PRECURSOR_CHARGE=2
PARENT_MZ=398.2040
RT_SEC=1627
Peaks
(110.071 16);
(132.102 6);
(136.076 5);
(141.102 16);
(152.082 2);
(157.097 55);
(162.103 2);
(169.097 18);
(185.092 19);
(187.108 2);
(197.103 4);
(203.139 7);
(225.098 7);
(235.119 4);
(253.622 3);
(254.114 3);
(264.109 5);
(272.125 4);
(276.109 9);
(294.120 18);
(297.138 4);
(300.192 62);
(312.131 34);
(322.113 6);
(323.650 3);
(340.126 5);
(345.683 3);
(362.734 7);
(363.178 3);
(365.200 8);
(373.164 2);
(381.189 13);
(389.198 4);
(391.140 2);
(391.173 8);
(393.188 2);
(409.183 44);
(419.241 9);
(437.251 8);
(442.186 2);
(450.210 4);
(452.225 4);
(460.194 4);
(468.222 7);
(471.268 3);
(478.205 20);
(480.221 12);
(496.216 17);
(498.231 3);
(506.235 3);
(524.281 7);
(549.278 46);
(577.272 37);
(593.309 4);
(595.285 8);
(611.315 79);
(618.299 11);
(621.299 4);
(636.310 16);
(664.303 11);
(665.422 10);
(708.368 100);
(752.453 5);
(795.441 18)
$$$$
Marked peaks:
ion	m/z
imm. H	110.07
y1	132.10
internal PA-CO	141.10
a2	157.10
internal PA	169.10
b2	185.09
internal SH-CO	197.10
y2	203.14
internal SH	225.10
internal HP	235.12
b3-H2O	254.11
b3	272.13
internal SSH-H2O	294.12
b6(2+)	297.14
y3	300.19
internal SSH	312.13
b7-H2O(2+)	323.65
y7-H2O(2+)	345.68
precursor-H2O(2+)	389.20
internal SHPA	393.19
internal PSSH	409.18
y4-H2O	419.24
y4	437.25
a5	468.22
b5-H2O	478.21
b5	496.22
internal PSSHP	506.24
y5	524.28
internal PSSHPA	577.27
y6-H2O	593.31
y6	611.32
a7	636.31
b7	664.30
y7	708.37
Proposed peptide: SPSSHPAL 0.99
Mods: none; Theoretical neutral mass: 794.3923 Da; Error: +1.5 ppm; Backbone bonds with an ion: 7 of 7; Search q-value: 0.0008; Protein: Protein Niban 2 (NIBAN2, Q96TA1); Residues whose order the peaks leave open: none

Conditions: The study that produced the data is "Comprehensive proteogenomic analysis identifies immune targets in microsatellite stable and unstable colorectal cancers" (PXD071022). Origin (species): Homo sapiens. Conditions of this sample: material: primary tumor tissue (colon); clinical group: colorectal adenocarcinoma; extract: HLA class I peptides (W6/32 immunoprecipitation). The samples were not digested with a protease. The peptides were measured on Orbitrap Ascend.